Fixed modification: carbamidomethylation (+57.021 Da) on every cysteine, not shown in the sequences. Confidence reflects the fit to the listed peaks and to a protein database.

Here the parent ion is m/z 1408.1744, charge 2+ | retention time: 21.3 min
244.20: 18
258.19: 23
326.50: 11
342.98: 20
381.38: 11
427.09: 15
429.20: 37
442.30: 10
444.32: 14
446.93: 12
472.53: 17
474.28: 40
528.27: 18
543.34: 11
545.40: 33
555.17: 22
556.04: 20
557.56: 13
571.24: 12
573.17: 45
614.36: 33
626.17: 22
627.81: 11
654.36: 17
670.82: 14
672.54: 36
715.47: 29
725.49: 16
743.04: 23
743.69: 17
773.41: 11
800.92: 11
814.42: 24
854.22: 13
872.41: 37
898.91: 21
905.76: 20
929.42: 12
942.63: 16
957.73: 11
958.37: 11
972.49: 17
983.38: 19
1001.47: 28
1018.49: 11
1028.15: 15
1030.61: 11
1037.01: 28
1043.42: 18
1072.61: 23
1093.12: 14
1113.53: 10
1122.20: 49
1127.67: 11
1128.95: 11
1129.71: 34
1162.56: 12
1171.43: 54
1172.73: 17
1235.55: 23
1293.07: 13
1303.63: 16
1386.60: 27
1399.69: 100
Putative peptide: TEDQVVAEEQPNATMETKVTGQGQPK (0.99)
Modifications: none
Formula: C116H191N33O46S
Theoretical neutral mass: 2814.3342 Da
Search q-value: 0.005
Taxon: Caenorhabditis elegans
Measured neutral mass: 2814.334 Da
Fragment annotation:
m/z 244.20: y2
m/z 429.20: y4
m/z 474.28: b4
m/z 555.17: b5-H2O
m/z 557.56: y5
m/z 573.17: b5
m/z 614.36: y6
m/z 654.36: b6-H2O
m/z 672.54: b6
m/z 715.47: y7
m/z 725.49: b7-H2O
m/z 814.42: y8
m/z 872.41: b8
m/z 942.63: y9
m/z 972.49: y18 2+
m/z 983.38: b9-H2O
m/z 1001.47: b9
m/z 1037.01: y19 2+
m/z 1043.42: y10
m/z 1072.61: y20 2+
m/z 1122.20: y21 2+
m/z 1129.71: b10
m/z 1171.43: y22 2+
m/z 1172.73: y11
m/z 1235.55: y23 2+
m/z 1293.07: y24 2+
m/z 1303.63: y12

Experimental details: Origin (species): Caenorhabditis elegans. Sample details: strain: N2; genotype: wild type; material: whole worms; time: young adult; extract: amyloid enrichment (water-recovered, NaCl-precipitated insoluble fraction). Peptides were produced with trypsin as the protease. How were the spectra acquired? On Orbitrap Fusion Lumos, using HCD. Fragment m/z values are accurate only to about 0.5.